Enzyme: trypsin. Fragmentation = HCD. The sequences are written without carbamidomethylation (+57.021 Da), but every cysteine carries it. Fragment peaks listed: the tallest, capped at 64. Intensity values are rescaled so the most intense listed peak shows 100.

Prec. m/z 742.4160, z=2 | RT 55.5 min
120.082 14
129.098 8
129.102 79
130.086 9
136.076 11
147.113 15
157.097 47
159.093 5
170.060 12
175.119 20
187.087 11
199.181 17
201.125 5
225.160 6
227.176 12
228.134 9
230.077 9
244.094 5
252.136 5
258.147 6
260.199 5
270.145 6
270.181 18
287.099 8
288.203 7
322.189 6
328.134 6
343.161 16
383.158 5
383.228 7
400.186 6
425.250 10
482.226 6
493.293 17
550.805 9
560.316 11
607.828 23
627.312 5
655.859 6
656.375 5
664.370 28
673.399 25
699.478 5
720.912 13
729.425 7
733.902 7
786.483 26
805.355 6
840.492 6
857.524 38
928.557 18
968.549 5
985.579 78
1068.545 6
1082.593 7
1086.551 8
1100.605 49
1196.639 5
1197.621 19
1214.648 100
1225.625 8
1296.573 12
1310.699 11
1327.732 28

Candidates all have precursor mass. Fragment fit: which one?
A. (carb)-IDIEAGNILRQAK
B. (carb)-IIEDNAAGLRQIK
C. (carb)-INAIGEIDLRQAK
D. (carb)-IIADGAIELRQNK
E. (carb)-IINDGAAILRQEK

Which one? E, (carb)-IINDGAAILRQEK.

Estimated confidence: 99%
Peak identities: 147.113: y1; 560.316: y4; 673.399: y5; 786.483: y6; 857.524: y7; 928.557: y8; 985.579: y9; 493.293: y9++; 1100.605: y10; 550.805: y10++; 1214.648: y11; 607.828: y11++; 1327.732: y12; 664.370: y12++; 157.097: b1; 270.181: b2; 627.312: b6; 130.086: y1-NH3; 258.147: y2-H2O; 656.375: y5-NH3; 840.492: y7-NH3; 968.549: y9-NH3; 1082.593: y10-H2O; 1196.639: y11-H2O; 1197.621: y11-NH3; 1310.699: y12-NH3; 655.859: y12-NH3++; 482.226: b4-NH3; 129.102: a1; 733.902: precursor-NH3++; 199.181: internal IL-CO; 227.176: internal IL; 228.134: internal IN; 230.077: internal ND; 244.094: internal DGA; 287.099: internal NDG; 343.161: internal IND; 400.186: internal INDG